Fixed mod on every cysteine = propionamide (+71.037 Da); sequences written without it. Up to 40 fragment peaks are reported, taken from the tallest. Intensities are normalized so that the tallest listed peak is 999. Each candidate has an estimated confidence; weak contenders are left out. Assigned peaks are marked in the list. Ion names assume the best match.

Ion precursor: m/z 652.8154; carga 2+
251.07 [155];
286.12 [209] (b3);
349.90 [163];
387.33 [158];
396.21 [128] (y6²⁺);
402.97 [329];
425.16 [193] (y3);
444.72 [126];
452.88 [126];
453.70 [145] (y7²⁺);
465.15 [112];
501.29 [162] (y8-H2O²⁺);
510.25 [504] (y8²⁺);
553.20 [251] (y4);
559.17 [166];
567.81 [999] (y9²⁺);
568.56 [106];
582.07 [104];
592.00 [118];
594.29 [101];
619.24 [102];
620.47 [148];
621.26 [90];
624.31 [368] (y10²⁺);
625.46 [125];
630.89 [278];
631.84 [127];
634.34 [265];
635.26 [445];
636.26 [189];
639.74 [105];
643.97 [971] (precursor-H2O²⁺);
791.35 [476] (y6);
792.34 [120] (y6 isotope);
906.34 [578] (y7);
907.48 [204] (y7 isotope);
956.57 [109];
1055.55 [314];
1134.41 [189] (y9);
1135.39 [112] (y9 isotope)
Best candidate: GIDIDHTQSYR, very high
Elemental formula: C55H85N17O20
Monoisotopic mass: 1303.6157 Da
Error: +0.4 ppm
Matched intensity: 58%
From protein: Msx2-interacting protein (Spen, Q62504)
Residues: 1175-1185
Protein's organism: Mus musculus
Order not fixed by the main ion series: H6-T7, S9-R11

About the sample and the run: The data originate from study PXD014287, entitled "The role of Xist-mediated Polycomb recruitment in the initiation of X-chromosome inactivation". Material from Mus musculus was analysed. Conditions of this sample: strain: male embryonic stem cells, Xist-TetOP; material: differentiating embryonic stem cells; treatment: doxycycline (Xist induction); dose: 1.5 µg/ml; time: day 3 of differentiation; medium: LIF withdrawal differentiation medium (DMEM, 10% FBS); extract: Xist ChIRP pull-down, SDS-PAGE separated. Digestion protease: trypsin. Note that the instrument was LTQ Orbitrap Velos. Fragment tolerance: 0.5 m/z.